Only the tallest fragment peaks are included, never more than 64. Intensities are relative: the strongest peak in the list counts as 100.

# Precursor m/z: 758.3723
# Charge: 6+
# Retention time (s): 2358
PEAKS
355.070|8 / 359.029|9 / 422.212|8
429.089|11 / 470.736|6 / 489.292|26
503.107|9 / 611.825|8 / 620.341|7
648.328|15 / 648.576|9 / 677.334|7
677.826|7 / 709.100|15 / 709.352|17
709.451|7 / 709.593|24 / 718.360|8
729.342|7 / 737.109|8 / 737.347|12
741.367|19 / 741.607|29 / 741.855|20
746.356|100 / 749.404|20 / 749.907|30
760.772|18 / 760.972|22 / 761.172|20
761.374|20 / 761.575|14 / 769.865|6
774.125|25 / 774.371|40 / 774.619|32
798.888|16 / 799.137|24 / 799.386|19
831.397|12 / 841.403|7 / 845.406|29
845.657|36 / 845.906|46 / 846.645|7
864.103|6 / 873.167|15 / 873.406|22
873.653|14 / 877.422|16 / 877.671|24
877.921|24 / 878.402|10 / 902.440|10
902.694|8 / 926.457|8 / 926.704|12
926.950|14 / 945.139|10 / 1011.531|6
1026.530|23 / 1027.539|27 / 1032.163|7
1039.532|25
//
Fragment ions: y22^3 at 864.103 | y23^3 at 902.440 | y25^3 at 945.139 | b6 at 746.356 | b7^2 at 422.212 | b8^2 at 470.736 | b9 at 1039.532 | b12^2 at 677.334 | b6-NH3 at 729.342 | b13-NH3^2 at 718.360
Best hit: RPQYSNPPVQGEVMEGADNQGAGEQGRPVRQNMYRGYRPR, 0.60
Precursor neutral mass: 4544.190 Da

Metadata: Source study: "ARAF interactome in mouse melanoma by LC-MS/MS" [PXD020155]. Sample: Mus musculus. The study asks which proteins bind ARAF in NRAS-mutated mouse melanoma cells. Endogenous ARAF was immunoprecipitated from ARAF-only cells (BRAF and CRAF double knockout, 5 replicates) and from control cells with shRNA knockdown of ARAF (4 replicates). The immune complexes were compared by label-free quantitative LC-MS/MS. Conditions of this sample: strain: NRAS-mutated mouse melanoma cells; material: cultured melanoma cells; medium: HAM F-12 with 10% fetal bovine serum; extract: anti-ARAF immunoprecipitation, on-bead tryptic digest. Proteins were cut into peptides with trypsin. How were the spectra acquired? On Q Exactive HF-X, using HCD.